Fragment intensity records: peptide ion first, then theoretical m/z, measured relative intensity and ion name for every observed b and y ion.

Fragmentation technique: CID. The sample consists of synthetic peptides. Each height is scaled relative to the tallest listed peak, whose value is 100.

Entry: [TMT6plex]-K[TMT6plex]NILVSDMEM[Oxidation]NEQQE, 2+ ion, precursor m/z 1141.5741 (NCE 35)
> x=587.428 y=28 b1
> x=614.887 y=11 b7++
> x=647.263 y=6 y5
> x=701.471 y=17 b2
> x=744.928 y=22 b9++
> x=814.555 y=28 b3
> x=818.446 y=11 b10++
> x=875.468 y=11 b11++
> x=923.341 y=6 y7
> x=927.639 y=50 b4
> x=939.989 y=44 b12++
> x=1004.018 y=50 b13++
> x=1026.708 y=100 b5
> x=1054.382 y=22 y8
> x=1068.047 y=72 b14++
> x=1113.740 y=22 b6
> x=1228.767 y=100 b7
> x=1256.441 y=11 y10
> x=1359.807 y=22 b8
> x=1488.850 y=33 b9
> x=1635.885 y=6 b10
> x=1878.971 y=11 b12

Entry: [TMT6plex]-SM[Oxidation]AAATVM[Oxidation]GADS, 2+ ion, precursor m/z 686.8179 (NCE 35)
> x=221.077 y=1 y2
> x=292.114 y=1 y3
> x=317.202 y=1 b1
> x=349.135 y=10 y4
> x=464.238 y=4 b2
> x=496.171 y=51 y5
> x=535.275 y=9 b3
> x=595.239 y=16 y6
> x=606.312 y=24 b4
> x=677.349 y=100 b5
> x=696.287 y=11 y7
> x=767.324 y=10 y8
> x=778.397 y=26 b6
> x=838.361 y=3 y9
> x=877.465 y=93 b7
> x=909.398 y=2 y10
> x=1024.500 y=26 b8
> x=1056.434 y=3 y11
> x=1081.522 y=2 b9
> x=1152.559 y=3 b10

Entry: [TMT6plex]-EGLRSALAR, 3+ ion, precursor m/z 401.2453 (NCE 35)
> x=175.119 y=26 y1
> x=246.156 y=10 y2
> x=337.209 y=4 y6++
> x=343.213 y=58 b4++
> x=359.240 y=50 y3
> x=386.729 y=9 b5++
> x=393.751 y=1 y7++
> x=416.234 y=26 b2
> x=422.248 y=100 b6++
> x=430.277 y=26 y4
> x=478.790 y=83 b7++
> x=514.309 y=87 b8++
> x=517.309 y=60 y5
> x=529.318 y=30 b3
> x=843.516 y=1 y8
> x=956.573 y=1 b7

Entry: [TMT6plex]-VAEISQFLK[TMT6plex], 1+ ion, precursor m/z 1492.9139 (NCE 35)
> x=489.360 y=11 y2
> x=529.318 y=26 b3
> x=636.428 y=21 y3
> x=642.402 y=25 b4
> x=729.434 y=17 b5
> x=764.487 y=12 y4
> x=851.519 y=39 y5
> x=857.493 y=50 b6
> x=964.603 y=31 y6
> x=1004.561 y=90 b7
> x=1093.646 y=20 y7
> x=1117.646 y=100 b8
> x=1164.683 y=52 y8

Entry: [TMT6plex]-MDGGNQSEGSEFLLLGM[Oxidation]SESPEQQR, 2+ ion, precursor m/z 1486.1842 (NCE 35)
> x=476.238 y=100 b2
> x=657.331 y=40 y5
> x=704.323 y=20 b5
> x=744.363 y=70 y6
> x=832.382 y=30 b6
> x=919.414 y=20 b7
> x=960.438 y=40 y8
> x=1048.457 y=70 b8
> x=1105.478 y=20 b9
> x=1164.495 y=90 y10
> x=1192.510 y=20 b10
> x=1277.579 y=50 y11
> x=1321.553 y=70 b11
> x=1390.663 y=50 y12
> x=1468.621 y=40 b12
> x=1503.747 y=20 y13
> x=1581.705 y=70 b13
> x=1650.816 y=20 y14
> x=1694.789 y=70 b14
> x=1779.858 y=10 y15
> x=1807.873 y=60 b15
> x=1864.895 y=10 b16
> x=1866.890 y=10 y16
> x=1923.912 y=20 y17

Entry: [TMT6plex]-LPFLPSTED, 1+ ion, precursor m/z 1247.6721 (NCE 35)
> x=440.307 y=2 b2
> x=548.220 y=44 y5
> x=587.375 y=34 b3
> x=661.304 y=13 y6
> x=700.460 y=100 b4
> x=797.512 y=3 b5
> x=884.544 y=6 b6
> x=905.425 y=59 y8
> x=985.592 y=14 b7
> x=1114.635 y=51 b8

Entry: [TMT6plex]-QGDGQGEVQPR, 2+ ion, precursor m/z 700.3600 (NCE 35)
> x=272.172 y=5 y2
> x=358.229 y=10 b1
> x=400.230 y=3 y3
> x=415.250 y=4 b2
> x=499.299 y=25 y4
> x=530.277 y=96 b3
> x=587.299 y=5 b4
> x=685.363 y=6 y6
> x=715.357 y=7 b5
> x=772.379 y=2 b6
> x=813.421 y=2 y7
> x=870.443 y=100 y8
> x=901.421 y=24 b7
> x=985.470 y=4 y9
> x=1000.490 y=9 b8
> x=1042.491 y=13 y10
> x=1128.548 y=18 b9
> x=1225.601 y=2 b10

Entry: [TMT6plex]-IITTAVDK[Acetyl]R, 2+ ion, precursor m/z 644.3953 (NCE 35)
> x=315.682 y=7 y5++
> x=343.254 y=16 b1
> x=345.224 y=100 y2
> x=456.338 y=12 b2
> x=460.251 y=1 y3
> x=557.386 y=6 b3
> x=559.320 y=2 y4
> x=630.357 y=3 y5
> x=658.434 y=4 b4
> x=729.471 y=10 b5
> x=731.405 y=5 y6
> x=828.539 y=10 b6
> x=832.452 y=11 y7
> x=943.566 y=97 b7
> x=945.536 y=36 y8
> x=1113.672 y=3 b8

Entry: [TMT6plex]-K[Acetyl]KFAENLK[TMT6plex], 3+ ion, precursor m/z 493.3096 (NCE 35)
> x=188.642 y=2 y1++
> x=200.642 y=2 b1++
> x=245.184 y=1 y2++
> x=264.689 y=4 b2++
> x=302.205 y=4 y3++
> x=338.223 y=28 b3++
> x=366.726 y=3 y4++
> x=373.742 y=29 b4++
> x=376.276 y=100 y1
> x=400.276 y=3 b1
> x=402.245 y=4 y5++
> x=438.263 y=65 b5++
> x=475.779 y=16 y6++
> x=489.360 y=13 y2
> x=528.371 y=19 b2
> x=551.827 y=41 b7++
> x=603.403 y=44 y3
> x=675.439 y=9 b3
> x=732.445 y=20 y4
> x=746.476 y=6 b4
> x=803.482 y=5 y5
> x=875.519 y=3 b5
> x=950.551 y=1 y6

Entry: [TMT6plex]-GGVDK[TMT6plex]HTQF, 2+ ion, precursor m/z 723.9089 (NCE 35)
> x=287.192 y=2 b1
> x=344.213 y=5 b2
> x=443.282 y=6 b3
> x=445.258 y=2 y5++
> x=458.287 y=6 b5++
> x=526.816 y=32 b6++
> x=532.251 y=7 y4
> x=552.306 y=1 y7++
> x=558.308 y=100 b4
> x=577.340 y=30 b7++
> x=580.817 y=2 y8++
> x=641.369 y=95 b8++
> x=889.509 y=76 y5
> x=915.566 y=9 b5
> x=1004.536 y=8 y6
> x=1052.625 y=5 b6
> x=1103.605 y=3 y7
> x=1160.626 y=4 y8

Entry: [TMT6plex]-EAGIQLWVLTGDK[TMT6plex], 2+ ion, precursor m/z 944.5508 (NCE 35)
> x=359.213 y=22 b1
> x=376.276 y=100 y1
> x=430.250 y=17 b2
> x=431.266 y=4 y6++
> x=487.271 y=37 b3
> x=491.303 y=8 y2
> x=524.305 y=1 y7++
> x=548.324 y=30 y3
> x=580.847 y=3 y8++
> x=600.355 y=30 b4
> x=644.877 y=4 y9++
> x=649.372 y=38 y4
> x=701.419 y=8 y10++
> x=728.414 y=59 b5
> x=729.930 y=12 y11++
> x=762.456 y=50 y5
> x=765.448 y=8 y12++
> x=841.498 y=60 b6
> x=861.524 y=38 y6
> x=1027.577 y=40 b7
> x=1047.604 y=49 y7
> x=1126.646 y=38 b8
> x=1160.688 y=28 y8
> x=1239.730 y=27 b9
> x=1288.746 y=22 y9
> x=1340.778 y=15 b10
> x=1397.799 y=1 b11
> x=1401.830 y=3 y10
> x=1458.852 y=9 y11
> x=1512.826 y=29 b12
> x=1529.889 y=11 y12

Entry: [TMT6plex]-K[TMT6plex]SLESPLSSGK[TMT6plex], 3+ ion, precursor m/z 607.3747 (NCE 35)
> x=294.218 y=4 b1++
> x=337.734 y=11 b2++
> x=376.276 y=11 y1
> x=394.276 y=20 b3++
> x=409.253 y=13 y6++
> x=433.297 y=39 y2
> x=452.769 y=4 y7++
> x=458.797 y=99 b4++
> x=502.313 y=83 b5++
> x=520.329 y=100 y3
> x=550.839 y=26 b6++
> x=573.832 y=3 y9++
> x=587.428 y=5 b1
> x=617.348 y=1 y10++
> x=650.897 y=29 b8++
> x=674.460 y=3 b2
> x=694.414 y=8 b9++
> x=720.445 y=22 y5
> x=722.924 y=7 b10++
> x=787.544 y=6 b3
> x=817.498 y=52 y6
> x=904.530 y=30 y7
> x=916.587 y=17 b4
> x=1003.619 y=19 b5
> x=1033.573 y=7 y8
> x=1146.657 y=1 y9
> x=1213.756 y=2 b7
> x=1233.689 y=2 y10

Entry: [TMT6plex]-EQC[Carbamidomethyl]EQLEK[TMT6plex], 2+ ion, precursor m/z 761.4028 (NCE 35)
> x=359.213 y=33 b1
> x=376.276 y=66 y1
> x=487.271 y=27 b2
> x=505.318 y=35 y2
> x=582.300 y=2 y7++
> x=618.402 y=33 y3
> x=647.302 y=22 b3
> x=746.461 y=41 y4
> x=776.345 y=37 b4
> x=875.504 y=25 y5
> x=904.403 y=38 b5
> x=1017.487 y=48 b6
> x=1035.534 y=39 y6
> x=1146.530 y=100 b7
> x=1163.593 y=39 y7

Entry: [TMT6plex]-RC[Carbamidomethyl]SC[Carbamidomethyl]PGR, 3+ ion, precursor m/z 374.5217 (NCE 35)
> x=165.100 y=4 y3++
> x=175.119 y=21 y1
> x=193.639 y=8 b1++
> x=232.140 y=5 y2
> x=245.116 y=2 y4++
> x=273.655 y=5 b2++
> x=288.632 y=1 y5++
> x=317.171 y=13 b3++
> x=329.193 y=100 y3
> x=386.271 y=3 b1
> x=397.186 y=24 b4++
> x=445.712 y=6 b5++
> x=474.223 y=53 b6++
> x=489.224 y=11 y4
> x=576.256 y=11 y5
> x=633.334 y=5 b3
> x=736.286 y=3 y6
> x=793.365 y=1 b4